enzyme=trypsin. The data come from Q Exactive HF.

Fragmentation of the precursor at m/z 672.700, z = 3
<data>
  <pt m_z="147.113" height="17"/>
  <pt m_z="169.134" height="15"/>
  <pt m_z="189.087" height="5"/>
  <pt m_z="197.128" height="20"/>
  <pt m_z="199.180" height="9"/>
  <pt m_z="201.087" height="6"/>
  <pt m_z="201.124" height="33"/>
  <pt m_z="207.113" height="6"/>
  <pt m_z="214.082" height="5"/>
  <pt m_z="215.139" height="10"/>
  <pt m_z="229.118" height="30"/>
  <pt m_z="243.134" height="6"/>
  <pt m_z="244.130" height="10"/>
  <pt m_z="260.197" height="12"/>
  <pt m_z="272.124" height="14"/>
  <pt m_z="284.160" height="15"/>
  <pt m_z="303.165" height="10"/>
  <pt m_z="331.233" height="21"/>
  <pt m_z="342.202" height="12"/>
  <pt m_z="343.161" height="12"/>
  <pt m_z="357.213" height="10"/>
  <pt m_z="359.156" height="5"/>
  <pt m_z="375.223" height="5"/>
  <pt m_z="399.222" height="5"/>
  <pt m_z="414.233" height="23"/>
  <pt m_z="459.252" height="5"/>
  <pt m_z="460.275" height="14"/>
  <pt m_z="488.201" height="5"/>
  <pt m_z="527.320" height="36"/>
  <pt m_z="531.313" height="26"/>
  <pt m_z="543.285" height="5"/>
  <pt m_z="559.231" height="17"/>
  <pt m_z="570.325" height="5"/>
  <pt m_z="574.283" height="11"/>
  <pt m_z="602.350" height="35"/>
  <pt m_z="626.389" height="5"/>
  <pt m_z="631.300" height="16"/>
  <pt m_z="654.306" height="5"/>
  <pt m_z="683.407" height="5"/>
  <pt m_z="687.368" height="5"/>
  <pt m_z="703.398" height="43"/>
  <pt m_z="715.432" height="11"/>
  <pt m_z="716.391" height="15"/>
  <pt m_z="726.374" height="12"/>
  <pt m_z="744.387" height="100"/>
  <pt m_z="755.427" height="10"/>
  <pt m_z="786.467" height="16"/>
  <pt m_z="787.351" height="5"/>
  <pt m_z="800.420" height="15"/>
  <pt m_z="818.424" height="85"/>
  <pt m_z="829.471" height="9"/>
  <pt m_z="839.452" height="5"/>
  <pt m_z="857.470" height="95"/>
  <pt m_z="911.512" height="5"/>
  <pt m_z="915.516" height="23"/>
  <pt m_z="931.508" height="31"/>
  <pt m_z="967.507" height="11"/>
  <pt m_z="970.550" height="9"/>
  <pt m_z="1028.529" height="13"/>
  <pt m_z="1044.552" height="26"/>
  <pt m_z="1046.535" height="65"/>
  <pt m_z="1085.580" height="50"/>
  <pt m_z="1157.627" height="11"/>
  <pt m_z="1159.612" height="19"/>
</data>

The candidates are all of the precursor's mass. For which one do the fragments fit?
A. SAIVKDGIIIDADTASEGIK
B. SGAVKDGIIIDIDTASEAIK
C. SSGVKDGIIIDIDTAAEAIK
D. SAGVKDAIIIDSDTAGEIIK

The answer is C.

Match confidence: 99%
What each peak is:
y1	147.11
internal-AE	201.09
internal-ID-28	201.12
b3-18	214.08
internal-ID	229.12
internal-KD	244.13
y2	260.20
internal-AAE	272.12
y3	331.23
internal-IID	342.20
internal-AAEA	343.16
internal-DTAA	359.16
internal-DGII	399.22
internal-KDGI	414.23
b5	459.25
y4	460.28
y5	531.31
b6	574.28
y6	602.35
b7	631.30
y7	703.40
a8	716.39
b8-18	726.37
b8	744.39
y8-18	800.42
y8	818.42
a9	829.47
b9-18	839.45
b9	857.47
y9	931.51
b10	970.55
y10-18	1028.53
y10	1046.54
b11	1085.58
y11	1159.61